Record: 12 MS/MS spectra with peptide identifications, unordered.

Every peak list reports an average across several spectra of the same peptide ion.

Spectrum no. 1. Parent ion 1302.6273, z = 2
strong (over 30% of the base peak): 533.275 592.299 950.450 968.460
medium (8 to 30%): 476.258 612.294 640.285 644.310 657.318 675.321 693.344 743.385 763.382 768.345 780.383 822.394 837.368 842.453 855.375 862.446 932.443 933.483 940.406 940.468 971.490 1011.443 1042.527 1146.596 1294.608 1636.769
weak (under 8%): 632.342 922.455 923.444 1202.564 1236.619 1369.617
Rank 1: LESYFQSIPGLQMVAC(cam)STPYNAK
Confidence: 90%
Alternative assignments: none
Monoisotopic mass: 2603.2400 Da
Interpreted peaks: 592.30 (y5+), 612.29 (a5+), 640.29 (b5+), 693.34 (y6+), 768.35 (b6+), 780.38 (y7+), 837.37 (b7-H2O+), 855.38 (b7+), 940.41 (y8+), 940.47 (a8+), 950.45 (b8-H2O+), 968.46 (b8+), 1011.44 (y9+), 1369.62 (y12+), 1636.77 (y15+)

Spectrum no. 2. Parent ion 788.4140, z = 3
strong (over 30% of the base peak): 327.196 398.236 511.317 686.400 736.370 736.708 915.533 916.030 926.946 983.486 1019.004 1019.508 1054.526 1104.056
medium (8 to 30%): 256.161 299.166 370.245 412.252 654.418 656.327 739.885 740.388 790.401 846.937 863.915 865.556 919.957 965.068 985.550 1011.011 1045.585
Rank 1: GVVAALC(cam)DVATHSPDAIPIDTIK
Confidence: 90%
Alternative assignments: none
Monoisotopic mass: 2362.2202 Da
Interpreted peaks: 256.16 (b3+), 327.20 (b4+), 370.25 (a5+), 398.24 (b5+), 511.32 (b6+), 686.40 (y6+), 736.37 (y21+++), 736.71 (y21+++ isotope), 739.89 (y14++), 740.39 (y14++ isotope), 846.94 (y16++), 926.95 (y17++), 983.49 (y18++), 985.55 (y9+), 1019.00 (y19++), 1019.51 (y19++ isotope), 1054.53 (y20++), 1104.06 (y21++)

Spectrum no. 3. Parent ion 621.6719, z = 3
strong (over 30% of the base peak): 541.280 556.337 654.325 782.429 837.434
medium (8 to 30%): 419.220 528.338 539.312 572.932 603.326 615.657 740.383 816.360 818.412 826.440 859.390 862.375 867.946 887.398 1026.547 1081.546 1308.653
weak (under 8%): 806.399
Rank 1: KVTNLPEPFPHDLVEK
Confidence: 90%
Alternative assignments: none
Monoisotopic mass: 1861.9938 Da
Interpreted peaks: 419.22 (y7++), 528.34 (a5+), 539.31 (b5-NH3+), 541.28 (y9++), 556.34 (b5+), 603.33 (y5+), 615.66 (precursor-H2O+++), 654.33 (y11++), 740.38 (y6+), 782.43 (b7+), 818.41 (y14++), 837.43 (y7+), 867.95 (y15++), 1026.55 (b9+), 1081.55 (y9+)

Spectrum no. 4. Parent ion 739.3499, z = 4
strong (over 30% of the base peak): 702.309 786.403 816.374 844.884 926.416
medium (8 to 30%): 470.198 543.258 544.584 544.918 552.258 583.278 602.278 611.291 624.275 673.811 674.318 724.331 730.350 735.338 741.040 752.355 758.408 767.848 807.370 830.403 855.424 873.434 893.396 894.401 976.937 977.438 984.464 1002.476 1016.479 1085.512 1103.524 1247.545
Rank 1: ITHTYGLSETYGPSTVC(cam)AWKPEWDR
Confidence: 99%
Alternative assignments: none
Monoisotopic mass: 2953.3705 Da
Interpreted peaks: 543.26 (b10-H2O++), 544.58 (y13+++), 544.92 (y13+++ isotope), 552.26 (b10++), 624.28 (y9++), 673.81 (y10++), 674.32 (y10++ isotope), 702.31 (y5+), 724.33 (y11++), 758.41 (a7+), 767.85 (y12++), 786.40 (b7+), 807.37 (y13-H2O++), 816.37 (y13++), 830.40 (y6+), 844.88 (y14++), 855.42 (b8-H2O+), 873.43 (b8+), 926.42 (y15++), 976.94 (y16++), 977.44 (y16++ isotope), 984.46 (b9-H2O+), 1002.48 (b9+), 1016.48 (y7+), 1085.51 (b10-H2O+), 1103.52 (b10+), 1247.55 (y9+)

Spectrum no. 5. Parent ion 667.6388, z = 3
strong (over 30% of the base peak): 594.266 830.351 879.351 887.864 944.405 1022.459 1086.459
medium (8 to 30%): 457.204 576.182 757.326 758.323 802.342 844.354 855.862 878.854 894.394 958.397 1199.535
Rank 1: ILDGSNSDIGANSYHM(ox)YK
Confidence: 99%
Alternative assignments: none
Monoisotopic mass: 1999.8946 Da
Interpreted peaks: 457.20 (y3+), 594.27 (y4+), 757.33 (y5+), 758.32 (y13++), 802.34 (b8+), 830.35 (y15++), 844.35 (y6+), 855.86 (y16-CH4SO++), 878.85 (y16-H2O++), 879.35 (y16-NH3++), 887.86 (y16++), 894.39 (y7-CH4SO+), 944.41 (y17++), 958.40 (y7+), 1022.46 (y9-CH4SO+), 1086.46 (y9+), 1199.54 (y10+)

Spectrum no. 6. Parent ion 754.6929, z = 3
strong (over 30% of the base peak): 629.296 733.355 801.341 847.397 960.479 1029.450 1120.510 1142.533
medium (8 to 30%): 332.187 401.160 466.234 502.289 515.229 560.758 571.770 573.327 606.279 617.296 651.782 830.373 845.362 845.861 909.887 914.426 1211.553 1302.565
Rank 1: HVQTYN(deam)GLDIC(cam)INC(cam)AGIANK
Confidence: 99%
Alternative assignments: none
Monoisotopic mass: 2261.0569 Da
Interpreted peaks: 332.19 (y3+), 401.16 (int. N(deam)GLD), 466.23 (b4+), 502.29 (y5+), 515.23 (b9++), 560.76 (y10++), 571.77 (b10++), 573.33 (y6+), 617.30 (y11++), 629.30 (b5+), 651.78 (b11++), 733.36 (y7+), 801.34 (b7+), 830.37 (y8-NH3+), 845.36 (b14++), 845.86 (b14++ isotope), 847.40 (y8+), 914.43 (b8+), 960.48 (y9+), 1029.45 (b9+), 1120.51 (y10+), 1142.53 (b10+), 1302.57 (b11+)

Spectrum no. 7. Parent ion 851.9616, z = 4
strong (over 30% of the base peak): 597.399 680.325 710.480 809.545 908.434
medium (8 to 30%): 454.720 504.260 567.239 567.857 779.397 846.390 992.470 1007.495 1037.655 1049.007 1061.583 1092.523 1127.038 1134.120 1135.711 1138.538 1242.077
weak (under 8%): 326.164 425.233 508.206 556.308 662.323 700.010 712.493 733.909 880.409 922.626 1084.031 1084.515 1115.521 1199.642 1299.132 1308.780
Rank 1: HLGGDSIVEVMPSEGHLPQLSSPDIVIPVLLR
Confidence: 90%
Alternative assignments: none
Monoisotopic mass: 3403.8174 Da
Interpreted peaks: 326.16 (int. PDI), 425.23 (int. PDIV), 454.72 (b9++), 508.21 (int. PSEGH), 567.24 (b6+), 567.86 (y10++), 597.40 (y5+), 680.33 (b7+), 710.48 (y6+), 779.40 (b8+), 809.55 (y7+), 908.43 (b9+), 922.63 (y8+), 992.47 (b19++), 1007.50 (b10+), 1037.66 (y9+), 1049.01 (b20++), 1092.52 (b21++), 1127.04 (b22-H2O++), 1134.12 (y21++), 1138.54 (b11+), 1199.64 (y22++), 1242.08 (b24++)

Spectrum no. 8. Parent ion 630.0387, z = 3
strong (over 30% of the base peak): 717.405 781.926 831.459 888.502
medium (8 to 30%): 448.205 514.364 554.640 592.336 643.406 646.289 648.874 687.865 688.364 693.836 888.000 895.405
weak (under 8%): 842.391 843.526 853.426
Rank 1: ILVEHRPAETVEILLR
Confidence: 99%
Alternative assignments: none
Monoisotopic mass: 1887.0942 Da
Interpreted peaks: 514.36 (y4+), 554.64 (y14+++), 592.34 (b5+), 643.41 (y5+), 648.87 (y11++), 687.87 (b12++), 688.36 (b12++ isotope), 717.41 (y12++), 781.93 (y13++), 831.46 (y14++), 843.53 (y7+), 888.00 (y15++), 888.50 (y15++ isotope)

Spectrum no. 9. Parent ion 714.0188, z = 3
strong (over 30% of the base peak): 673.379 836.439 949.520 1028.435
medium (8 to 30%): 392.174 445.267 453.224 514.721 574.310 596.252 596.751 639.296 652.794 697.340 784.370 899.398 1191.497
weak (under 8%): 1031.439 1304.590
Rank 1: IHMAPFSDEYLYVEIANK
Confidence: 99%
Alternative assignments: none
Monoisotopic mass: 2139.0347 Da
Interpreted peaks: 392.17 (int. YVE), 445.27 (y4+), 453.22 (b4+), 514.72 (b9++), 574.31 (y5+), 596.25 (b10++), 596.75 (b10++ isotope), 652.79 (b11++), 673.38 (y6+), 697.34 (b6+), 784.37 (b7+), 836.44 (y7+), 899.40 (b8+), 949.52 (y8+), 1028.44 (b9+), 1191.50 (b10+), 1304.59 (b11+)

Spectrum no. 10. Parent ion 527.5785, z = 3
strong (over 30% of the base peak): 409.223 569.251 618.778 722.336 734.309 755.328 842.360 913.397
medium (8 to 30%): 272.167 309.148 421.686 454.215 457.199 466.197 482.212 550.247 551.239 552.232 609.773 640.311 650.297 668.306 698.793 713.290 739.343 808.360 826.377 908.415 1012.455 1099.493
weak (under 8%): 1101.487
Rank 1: LAC(cam)HSVASWC(cam)HPR
Confidence: 99%
Alternative assignments: none
Monoisotopic mass: 1579.7136 Da
Interpreted peaks: 272.17 (y2+), 409.22 (y3+), 421.69 (y6++), 454.22 (a4+), 457.20 (y7++), 466.20 (y11+++), 482.21 (b4+), 550.25 (y9++), 551.24 (b5-H2O+), 552.23 (y4-NH3+), 609.77 (y10-H2O++), 618.78 (y10++), 640.31 (a6+), 650.30 (b6-H2O+), 668.31 (b6+), 698.79 (y11++), 734.31 (y12++), 739.34 (b7+), 755.33 (y5+), 808.36 (b8-H2O+), 826.38 (b8+), 842.36 (y6+), 913.40 (y7+), 1012.46 (b9+), 1099.49 (y9+)

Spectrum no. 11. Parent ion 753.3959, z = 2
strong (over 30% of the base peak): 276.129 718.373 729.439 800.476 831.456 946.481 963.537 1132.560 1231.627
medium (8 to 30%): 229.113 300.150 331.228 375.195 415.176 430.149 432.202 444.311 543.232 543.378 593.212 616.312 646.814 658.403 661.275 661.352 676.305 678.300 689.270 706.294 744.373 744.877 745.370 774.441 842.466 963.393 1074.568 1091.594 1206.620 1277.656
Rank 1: IDADQYAADVIALK
Confidence: 99%
Alternative assignments: none
Monoisotopic mass: 1504.7773 Da
Interpreted peaks: 229.11 (b2+), 300.15 (b3+), 331.23 (y3+), 415.18 (b4+), 430.15 (int. DADQ), 444.31 (y4+), 543.23 (b5+), 543.38 (y5+), 658.40 (y6+), 678.30 (a6+), 689.27 (b6-NH3+), 706.29 (b6+), 729.44 (y7+), 744.37 (precursor-H2O++), 744.88 (precursor-NH3++), 745.37 (precursor-NH3++ isotope), 800.48 (y8+), 963.39 (b9+), 963.54 (y9+), 1074.57 (y10-NH3+), 1091.59 (y10+), 1206.62 (y11+), 1277.66 (y12+)

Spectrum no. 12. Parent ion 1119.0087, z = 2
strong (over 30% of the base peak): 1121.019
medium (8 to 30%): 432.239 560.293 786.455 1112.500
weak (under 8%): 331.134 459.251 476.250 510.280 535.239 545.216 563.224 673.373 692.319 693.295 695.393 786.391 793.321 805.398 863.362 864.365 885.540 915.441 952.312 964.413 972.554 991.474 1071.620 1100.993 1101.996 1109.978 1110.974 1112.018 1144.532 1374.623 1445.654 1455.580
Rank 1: LC(cam)GMTGTAATETQEFESIYK
Confidence: 90%
Alternative assignments: none
Monoisotopic mass: 2236.0028 Da
Interpreted peaks: 331.13 (b3+), 510.28 (y4+), 545.22 (b5-H2O+), 563.22 (b5+), 786.39 (y6+), 863.36 (b9+), 915.44 (y7+), 964.41 (b10+), 1109.98 (precursor-H2O++), 1144.53 (y9+), 1374.62 (y11+), 1445.65 (y12+)

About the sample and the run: Sample source (organism): Zea mays. The fragmentation method was CID.